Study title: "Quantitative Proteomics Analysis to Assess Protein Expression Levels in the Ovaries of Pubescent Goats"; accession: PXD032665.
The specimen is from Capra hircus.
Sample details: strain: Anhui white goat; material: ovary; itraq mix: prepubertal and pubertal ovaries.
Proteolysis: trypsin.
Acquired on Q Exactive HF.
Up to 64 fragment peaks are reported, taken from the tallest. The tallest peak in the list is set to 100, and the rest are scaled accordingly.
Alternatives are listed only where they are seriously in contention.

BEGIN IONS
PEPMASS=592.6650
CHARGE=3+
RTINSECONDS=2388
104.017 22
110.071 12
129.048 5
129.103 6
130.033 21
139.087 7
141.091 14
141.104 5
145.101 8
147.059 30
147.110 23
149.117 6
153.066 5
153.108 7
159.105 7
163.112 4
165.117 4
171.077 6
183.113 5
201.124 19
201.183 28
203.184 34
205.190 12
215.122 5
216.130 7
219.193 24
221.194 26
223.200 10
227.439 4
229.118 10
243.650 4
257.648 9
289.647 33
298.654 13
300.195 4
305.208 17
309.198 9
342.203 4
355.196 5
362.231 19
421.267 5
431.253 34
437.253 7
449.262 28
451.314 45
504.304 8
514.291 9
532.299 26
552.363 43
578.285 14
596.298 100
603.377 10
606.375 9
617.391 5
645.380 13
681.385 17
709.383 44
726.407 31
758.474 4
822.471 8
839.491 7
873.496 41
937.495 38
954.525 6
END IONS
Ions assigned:
y1 +K[iTRAQ8plex] 451.31
y2 +T 552.36
y3 +C[Propionamide] 726.41
y4 +I 839.49
y5 +D 954.53
b1 +[iTRAQ8plex]-G 362.23
b2 +S 449.26
b3 +M[Oxidation] 596.30
b4 +I 709.38
b5 +L 822.47
b6 +D 937.50
y3-NH3++ 355.20
b2-H2O 431.25
b3-CH4SO 532.30
b3-H2O 578.29
b4-CH4SO 645.38
b6-CH4SO 873.50
a2 421.27
a4 681.39
int. LD-CO 201.12
int. LD 229.12
int. ILD 342.20
intact tag 305.21
Peptide candidates:
- [iTRAQ8plex]-GSM[Oxidation]ILDIC[Propionamide]TK[iTRAQ8plex] [90%]
PTMs: an iTRAQ 8-plex tag on the N-terminus, oxidation on M3, propionamide on C8 and an iTRAQ 8-plex tag on K10; Chemical formula: C62[13C]14H134N18[15N]2O23S2; Theoretical neutral mass: 1774.9783 Da; Share of listed intensity explained: 55%